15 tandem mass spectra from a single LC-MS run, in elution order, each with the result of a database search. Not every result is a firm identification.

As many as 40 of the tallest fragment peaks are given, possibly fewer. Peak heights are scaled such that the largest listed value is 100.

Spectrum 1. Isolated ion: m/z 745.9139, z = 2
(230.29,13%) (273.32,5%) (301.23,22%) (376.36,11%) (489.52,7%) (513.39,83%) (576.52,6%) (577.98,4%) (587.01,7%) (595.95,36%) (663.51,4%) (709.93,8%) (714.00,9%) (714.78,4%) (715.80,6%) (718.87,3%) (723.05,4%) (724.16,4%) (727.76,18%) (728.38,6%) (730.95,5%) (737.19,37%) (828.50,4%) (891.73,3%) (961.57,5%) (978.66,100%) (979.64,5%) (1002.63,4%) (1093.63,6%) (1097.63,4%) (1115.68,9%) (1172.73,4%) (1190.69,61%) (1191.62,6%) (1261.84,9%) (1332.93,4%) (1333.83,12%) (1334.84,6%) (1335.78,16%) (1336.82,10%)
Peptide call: (+229.16)-APN(+0.98)SNNSSIK(+229.16)
Certainty: 98%
PTMs: a TMT 6/10/11-plex tag on the N-terminus, deamidation on N3 and a TMT 6/10/11-plex tag on K10 | Error: -0.7 ppm | Bond coverage: 8 of 9 | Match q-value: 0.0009 | Protein: Mitochondrial inner membrane protein OXA1L (Oxa1l, Q8BGA9) | Position in protein: 412-421 | Taxon: Mus musculus
Identified fragments: {"y1": 376.36, "y2": 489.52, "y3": 576.52, "y4": 663.51, "y6": 891.73, "y7": 978.66, "y8": 1093.63, "y9": 1190.69, "y9++": 595.95, "b1": 301.23, "b3": 513.39, "b6": 828.50, "b8": 1002.63, "b9": 1115.68, "y7-NH3": 961.57, "y9-H2O": 1172.73, "y9-H2O++": 587.01, "b9-H2O": 1097.63, "a1": 273.32, "p-H2O++": 737.19, "y7 13C": 979.64, "y9 13C": 1191.62}

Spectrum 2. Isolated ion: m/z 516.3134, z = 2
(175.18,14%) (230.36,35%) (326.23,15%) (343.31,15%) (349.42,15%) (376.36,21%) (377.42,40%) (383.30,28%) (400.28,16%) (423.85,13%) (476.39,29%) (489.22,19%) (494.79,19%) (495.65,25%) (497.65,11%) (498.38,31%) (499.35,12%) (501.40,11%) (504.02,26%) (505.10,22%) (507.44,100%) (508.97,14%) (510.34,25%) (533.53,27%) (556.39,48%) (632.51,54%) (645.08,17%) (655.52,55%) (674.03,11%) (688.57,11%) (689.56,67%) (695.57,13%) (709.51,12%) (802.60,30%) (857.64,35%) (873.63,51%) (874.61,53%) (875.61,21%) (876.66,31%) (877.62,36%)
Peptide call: (+229.16)-FVGVGPAR
Certainty: 99%
PTMs: a TMT 6/10/11-plex tag on the N-terminus | Error: -0.4 ppm | Bond coverage: 6 of 7 | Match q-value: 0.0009
Identified fragments: {"y1": 175.18, "y3": 343.31, "y4": 400.28, "y6": 556.39, "y7": 655.52, "b1": 377.42, "b2": 476.39, "b3": 533.53, "b4": 632.51, "b5": 689.56, "b7": 857.64, "y3-NH3": 326.23, "y4-NH3": 383.30, "a1": 349.42, "p-H2O++": 507.44}

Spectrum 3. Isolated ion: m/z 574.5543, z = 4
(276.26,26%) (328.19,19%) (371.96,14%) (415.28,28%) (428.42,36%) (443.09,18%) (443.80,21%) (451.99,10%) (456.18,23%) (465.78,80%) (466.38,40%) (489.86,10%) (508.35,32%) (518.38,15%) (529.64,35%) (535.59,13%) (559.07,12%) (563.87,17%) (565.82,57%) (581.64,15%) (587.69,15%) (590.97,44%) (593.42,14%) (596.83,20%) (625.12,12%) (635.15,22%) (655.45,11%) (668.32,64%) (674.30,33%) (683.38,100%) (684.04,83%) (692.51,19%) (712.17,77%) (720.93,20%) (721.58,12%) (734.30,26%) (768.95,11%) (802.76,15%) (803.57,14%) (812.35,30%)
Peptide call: (+229.16)-YDIAHTPGVAADLSHIETR
Certainty: 99%
PTMs: a TMT 6/10/11-plex tag on the N-terminus | Error: +1.0 ppm | Bond coverage: 8 of 18 | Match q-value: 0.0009 | Protein: Malate dehydrogenase, mitochondrial (Mdh2, P08249) | Position in protein: 56-74 | Taxon: Mus musculus
Identified fragments: {"y2": 276.26, "y4": 518.38, "y5": 655.45, "y7++": 428.42, "y13++": 683.38, "y13+++": 456.18, "y14++": 734.30, "y14+++": 489.86, "y15++": 802.76, "y15+++": 535.59, "b2": 508.35, "b4": 692.51, "b5++": 415.28, "b6++": 465.78, "b12++": 720.93, "b12-H2O++": 712.17, "y6++ or y10+++": 371.96, "a3 or b15+++": 593.42, "y12++ or y18+++": 635.15}

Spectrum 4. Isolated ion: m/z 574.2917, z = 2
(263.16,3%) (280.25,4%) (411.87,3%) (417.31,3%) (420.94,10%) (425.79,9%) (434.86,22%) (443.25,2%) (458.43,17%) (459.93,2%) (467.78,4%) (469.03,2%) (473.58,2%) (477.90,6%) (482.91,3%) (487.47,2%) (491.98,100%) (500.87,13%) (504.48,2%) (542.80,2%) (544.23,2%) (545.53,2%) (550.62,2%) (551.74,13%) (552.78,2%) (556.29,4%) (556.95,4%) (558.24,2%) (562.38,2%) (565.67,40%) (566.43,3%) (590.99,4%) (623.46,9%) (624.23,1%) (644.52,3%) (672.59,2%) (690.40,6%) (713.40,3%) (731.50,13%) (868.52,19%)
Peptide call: (+229.16)-LDWSHNF
Certainty: 98%
PTMs: a TMT 6/10/11-plex tag on the N-terminus | Error: +2.4 ppm | Bond coverage: 5 of 6 | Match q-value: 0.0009
Identified fragments: {"y2": 280.25, "y3": 417.31, "y5": 690.40, "b2": 458.43, "b3": 644.52, "b4": 731.50, "b5": 868.52, "b5++": 434.86, "b6++": 491.98, "y2-NH3": 263.16, "b4-H2O": 713.40, "b5-H2O++": 425.79, "p-H2O++": 565.67}

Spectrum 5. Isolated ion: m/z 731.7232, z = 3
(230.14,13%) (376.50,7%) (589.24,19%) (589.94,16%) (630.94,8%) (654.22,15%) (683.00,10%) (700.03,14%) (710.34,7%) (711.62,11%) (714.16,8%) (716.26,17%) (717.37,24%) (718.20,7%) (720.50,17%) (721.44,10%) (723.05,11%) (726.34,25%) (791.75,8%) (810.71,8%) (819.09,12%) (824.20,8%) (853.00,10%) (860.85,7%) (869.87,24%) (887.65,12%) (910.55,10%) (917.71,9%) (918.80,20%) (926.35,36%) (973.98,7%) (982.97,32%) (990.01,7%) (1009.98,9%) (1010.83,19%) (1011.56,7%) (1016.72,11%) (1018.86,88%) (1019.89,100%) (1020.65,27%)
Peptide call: no peptide assigned

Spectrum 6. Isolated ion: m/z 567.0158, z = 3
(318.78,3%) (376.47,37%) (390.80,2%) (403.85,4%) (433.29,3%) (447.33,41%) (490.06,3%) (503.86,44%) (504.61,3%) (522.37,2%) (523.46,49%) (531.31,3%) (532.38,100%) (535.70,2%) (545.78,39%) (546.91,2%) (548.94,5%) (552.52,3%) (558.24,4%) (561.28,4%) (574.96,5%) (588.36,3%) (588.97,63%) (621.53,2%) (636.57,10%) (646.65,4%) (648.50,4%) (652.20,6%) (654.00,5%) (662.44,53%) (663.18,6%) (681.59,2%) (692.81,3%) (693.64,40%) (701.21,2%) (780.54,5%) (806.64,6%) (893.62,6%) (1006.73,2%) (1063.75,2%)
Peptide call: (+229.16)-HGQEVLIGLFK(+229.16)
Certainty: 99%
PTMs: a TMT 6/10/11-plex tag on the N-terminus and a TMT 6/10/11-plex tag on K11 | Error: +1.3 ppm | Bond coverage: 8 of 10 | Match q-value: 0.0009 | Protein: Myoglobin (Mb, P04247) | Position in protein: 25-35 | Taxon: Mus musculus
Identified fragments: {"y1": 376.47, "y2": 523.46, "y3": 636.57, "y4": 693.64, "y5": 806.64, "y5++": 403.85, "b3": 552.52, "b4": 681.59, "b5": 780.54, "b5++": 390.80, "b6": 893.62, "b6++": 447.33, "b7": 1006.73, "b7++": 503.86, "b8": 1063.75, "b8++": 532.38, "b9++": 588.97, "b10++": 662.44}

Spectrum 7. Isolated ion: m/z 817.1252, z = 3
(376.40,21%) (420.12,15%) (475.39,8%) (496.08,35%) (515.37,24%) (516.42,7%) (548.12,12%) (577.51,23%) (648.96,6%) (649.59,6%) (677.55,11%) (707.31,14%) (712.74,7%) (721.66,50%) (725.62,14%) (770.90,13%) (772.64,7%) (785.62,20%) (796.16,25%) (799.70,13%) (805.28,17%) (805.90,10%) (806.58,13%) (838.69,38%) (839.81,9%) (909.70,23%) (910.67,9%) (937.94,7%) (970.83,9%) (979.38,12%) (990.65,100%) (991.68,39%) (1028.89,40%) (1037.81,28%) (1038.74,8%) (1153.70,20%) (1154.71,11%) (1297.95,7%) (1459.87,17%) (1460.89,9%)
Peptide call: (+229.16)-VSVPLIAQGN(+0.98)SYPSETTVK(+229.16)
Certainty: 50%
Alternatives: (+229.16)-VSVPLIAQ(+0.98)GNSYPSETTVK(+229.16) - 40%
Protein: Laminin subunit gamma-1 (Lamc1, P02468) | Position in protein: 602-620 | Taxon: Mus musculus
Identified fragments (first sequence): {"y1": 376.40, "y2": 475.39, "y4": 677.55, "y5": 806.58, "y7": 990.65, "y7++": 496.08, "y8": 1153.70, "y8++": 577.51, "y11++": 707.31, "y12++": 770.90, "b3": 515.37, "b5": 725.62, "b6": 838.69, "b6++": 420.12, "b7": 909.70, "b9++": 548.12, "b11++": 648.96, "b12": 1459.87, "b16++": 937.94, "b12-H2O++": 721.66, "b17-H2O++": 979.38, "b18-H2O++": 1028.89, "b8 or b18++": 1037.81, "b3 13C": 516.42, "b6 13C": 839.81, "b7 13C": 910.67, "y7 13C": 991.68, "y8 13C": 1154.71, "b12 13C": 1460.89}

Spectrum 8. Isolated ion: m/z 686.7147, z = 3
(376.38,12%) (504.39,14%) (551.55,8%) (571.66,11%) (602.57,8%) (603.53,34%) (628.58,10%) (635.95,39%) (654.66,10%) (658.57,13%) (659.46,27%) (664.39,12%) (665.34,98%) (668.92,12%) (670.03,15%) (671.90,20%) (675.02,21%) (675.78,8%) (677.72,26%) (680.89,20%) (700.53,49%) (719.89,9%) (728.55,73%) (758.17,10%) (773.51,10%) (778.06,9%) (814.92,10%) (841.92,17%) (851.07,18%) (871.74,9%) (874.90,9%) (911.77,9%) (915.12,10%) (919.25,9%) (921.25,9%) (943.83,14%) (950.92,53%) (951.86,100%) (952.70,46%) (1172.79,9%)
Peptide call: (+229.16)-SINDNIAIFTDVQK(+229.16) and a sodium ion in place of a proton (+21.982 Da), position not fixed by the fragments
Certainty: 90%
Protein: Cytoskeleton-associated protein 4 (Ckap4, Q8BMK4) | Position in protein: 226-239 | Taxon: Mus musculus
Identified fragments: {"y1": 376.38, "y2": 504.39, "y3": 603.53, "y7++": 551.55, "y8": 1172.79, "y10++": 700.53, "y11++": 758.17, "y12++": 814.92, "y13++": 871.74, "b4": 659.46, "b5": 773.51, "b11++": 728.55, "b12++": 778.06, "b13++": 841.92, "p-H2O+++": 680.89}

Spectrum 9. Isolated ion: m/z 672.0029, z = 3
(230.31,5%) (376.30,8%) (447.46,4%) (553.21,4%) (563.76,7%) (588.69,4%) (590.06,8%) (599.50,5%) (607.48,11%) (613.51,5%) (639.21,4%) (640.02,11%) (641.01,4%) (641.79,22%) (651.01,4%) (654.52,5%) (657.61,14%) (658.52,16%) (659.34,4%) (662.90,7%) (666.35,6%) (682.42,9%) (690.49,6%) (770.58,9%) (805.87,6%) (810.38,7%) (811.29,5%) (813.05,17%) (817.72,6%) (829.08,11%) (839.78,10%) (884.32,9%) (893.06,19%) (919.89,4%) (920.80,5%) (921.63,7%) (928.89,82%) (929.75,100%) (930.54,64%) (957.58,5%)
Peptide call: no confident match

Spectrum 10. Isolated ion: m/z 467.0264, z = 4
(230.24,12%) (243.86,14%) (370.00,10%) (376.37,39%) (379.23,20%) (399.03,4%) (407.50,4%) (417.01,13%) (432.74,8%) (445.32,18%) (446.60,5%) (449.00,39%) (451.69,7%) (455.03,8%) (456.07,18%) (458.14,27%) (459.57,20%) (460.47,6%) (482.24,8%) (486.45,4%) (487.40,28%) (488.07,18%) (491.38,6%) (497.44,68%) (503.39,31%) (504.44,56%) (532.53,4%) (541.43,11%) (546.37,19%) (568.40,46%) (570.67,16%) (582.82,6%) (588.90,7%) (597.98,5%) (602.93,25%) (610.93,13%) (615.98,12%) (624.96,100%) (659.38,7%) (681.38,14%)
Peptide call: (+229.16)-VLGATLSPELIQK(+229.16) with a calcium ion in place of two protons (+37.947 Da) (unlocalised)
Certainty: 90%
Protein: Puromycin-sensitive aminopeptidase (Npepps, Q11011) | Position in protein: 783-795 | Taxon: Mus musculus
Identified fragments: {"y1": 376.37, "y2": 504.44, "y7++": 541.43, "y8++": 597.98, "b9++": 568.40, "b10++": 624.96, "b11++": 681.38, "y2-H2O": 486.45, "y2-NH3": 487.40, "y7-H2O++": 532.53, "b10-H2O++": 615.98}

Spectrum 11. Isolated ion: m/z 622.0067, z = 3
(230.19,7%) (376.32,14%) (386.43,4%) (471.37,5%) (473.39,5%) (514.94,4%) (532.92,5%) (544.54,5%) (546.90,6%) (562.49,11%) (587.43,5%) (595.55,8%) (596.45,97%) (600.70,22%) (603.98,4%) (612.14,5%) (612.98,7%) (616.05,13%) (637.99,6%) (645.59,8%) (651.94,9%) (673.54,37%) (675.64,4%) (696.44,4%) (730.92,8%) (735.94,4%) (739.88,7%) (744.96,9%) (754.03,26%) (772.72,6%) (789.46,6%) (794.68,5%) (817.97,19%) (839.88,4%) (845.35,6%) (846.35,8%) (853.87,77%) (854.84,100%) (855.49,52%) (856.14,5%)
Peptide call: unknown

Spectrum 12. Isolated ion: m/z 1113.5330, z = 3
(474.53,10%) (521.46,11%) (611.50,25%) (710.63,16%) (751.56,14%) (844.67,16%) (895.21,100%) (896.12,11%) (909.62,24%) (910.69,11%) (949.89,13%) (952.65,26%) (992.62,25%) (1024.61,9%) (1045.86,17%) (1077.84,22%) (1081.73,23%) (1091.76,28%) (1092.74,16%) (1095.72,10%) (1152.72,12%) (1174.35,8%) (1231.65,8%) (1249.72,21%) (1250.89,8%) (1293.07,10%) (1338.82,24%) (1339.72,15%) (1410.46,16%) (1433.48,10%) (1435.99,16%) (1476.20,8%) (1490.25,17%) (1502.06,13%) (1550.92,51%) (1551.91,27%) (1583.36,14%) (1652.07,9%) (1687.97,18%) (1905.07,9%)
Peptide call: (+229.16)-QYPC(+57.02)TLVGTWN(+0.98)TWYGEQDQAVHLWR
Certainty: 95%
PTMs: a TMT 6/10/11-plex tag on the N-terminus, carbamidomethylation on C4 and deamidation on N11 | Error: -1.4 ppm | Bond coverage: 15 of 24 | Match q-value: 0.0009 | Protein: Protein NipSnap homolog 2 (Nipsnap2, O55126) | Position in protein: 100-124 | Taxon: Mus musculus
Identified fragments: {"y3": 474.53, "y4": 611.50, "y5": 710.63, "y7": 909.62, "y8": 1024.61, "y9": 1152.72, "y11": 1338.82, "y12++": 751.56, "y13": 1687.97, "y13++": 844.67, "y14++": 895.21, "y15++": 952.65, "y16++": 1045.86, "y19++": 1174.35, "b2": 521.46, "b6": 992.62, "b7": 1091.76, "b9": 1249.72, "b10": 1435.99, "b11": 1550.92, "b12": 1652.07, "b22++": 1433.48, "b9-H2O": 1231.65, "y7 13C": 910.69, "b7 13C": 1092.74, "b9 13C": 1250.89, "y11 13C": 1339.72, "b11 13C": 1551.91}

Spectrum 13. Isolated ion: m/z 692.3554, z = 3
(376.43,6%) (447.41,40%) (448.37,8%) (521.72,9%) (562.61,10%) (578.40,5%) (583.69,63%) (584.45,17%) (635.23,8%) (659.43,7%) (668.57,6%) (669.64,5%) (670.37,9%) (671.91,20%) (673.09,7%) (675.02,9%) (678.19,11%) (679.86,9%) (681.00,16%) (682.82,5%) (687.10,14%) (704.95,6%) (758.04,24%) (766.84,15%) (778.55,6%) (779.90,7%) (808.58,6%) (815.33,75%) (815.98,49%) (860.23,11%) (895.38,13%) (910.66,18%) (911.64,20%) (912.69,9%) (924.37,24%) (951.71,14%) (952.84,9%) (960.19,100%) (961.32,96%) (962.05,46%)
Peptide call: (+229.16)-GYAFIEFASFEDAK(+229.16) + a sodium ion in place of a proton (+21.982 Da) (site open)
Certainty: 90%
Protein: Nucleolin (Ncl, P09405) | Position in protein: 525-538 | Taxon: Mus musculus
Identified fragments: {"y1": 376.43, "y2": 447.41, "y8++": 583.69, "y13++": 895.38, "b4": 668.57, "b6": 910.66, "b12++": 815.33, "y2 13C": 448.37}

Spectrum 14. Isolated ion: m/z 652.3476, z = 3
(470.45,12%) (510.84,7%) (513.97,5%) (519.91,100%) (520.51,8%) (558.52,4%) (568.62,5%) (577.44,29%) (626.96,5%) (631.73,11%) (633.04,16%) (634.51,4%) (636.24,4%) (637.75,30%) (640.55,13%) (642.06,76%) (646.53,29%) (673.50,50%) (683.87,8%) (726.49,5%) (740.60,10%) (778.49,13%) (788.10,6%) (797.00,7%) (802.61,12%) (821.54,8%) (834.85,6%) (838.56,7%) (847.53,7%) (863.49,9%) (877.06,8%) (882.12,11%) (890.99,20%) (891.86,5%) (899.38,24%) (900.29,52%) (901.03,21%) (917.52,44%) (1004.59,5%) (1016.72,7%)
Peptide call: unknown

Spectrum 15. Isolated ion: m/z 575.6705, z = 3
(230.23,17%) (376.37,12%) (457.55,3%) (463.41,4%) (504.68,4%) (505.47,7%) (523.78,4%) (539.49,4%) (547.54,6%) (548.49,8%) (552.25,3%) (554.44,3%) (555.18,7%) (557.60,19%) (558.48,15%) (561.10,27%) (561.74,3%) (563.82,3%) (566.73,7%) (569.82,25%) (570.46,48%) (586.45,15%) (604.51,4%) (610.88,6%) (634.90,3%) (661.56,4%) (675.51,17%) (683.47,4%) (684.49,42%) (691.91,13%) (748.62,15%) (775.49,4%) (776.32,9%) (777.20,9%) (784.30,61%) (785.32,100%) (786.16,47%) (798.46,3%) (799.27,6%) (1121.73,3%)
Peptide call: (+229.16)-INEWLTLVEK(+229.16) + a sodium ion in place of a proton (+21.982 Da) (site open)
Certainty: 40%
Alternatives: something else - 60%
Identified fragments: {"y1": 376.37, "y3": 604.51, "y8++": 634.90, "y9++": 691.91, "b6++": 504.68, "b7": 1121.73, "b7++": 561.10, "b8++": 610.88, "b9++": 675.51, "y3-H2O": 586.45, "b4-H2O": 776.32, "b4-NH3": 777.20, "p-H2O+++": 569.82}

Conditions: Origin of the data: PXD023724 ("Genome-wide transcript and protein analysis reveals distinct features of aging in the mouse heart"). Biological source: Mus musculus. Sample conditions: strain: Diversity Outbred; material: heart; mixed in run: 10 mice of ages 6, 12 and 18 months, both sexes. Proteins were proteolysed with trypsin. How were the spectra acquired? On Orbitrap Fusion, using CID. MS2 resolution: low (0.5 m/z tolerance).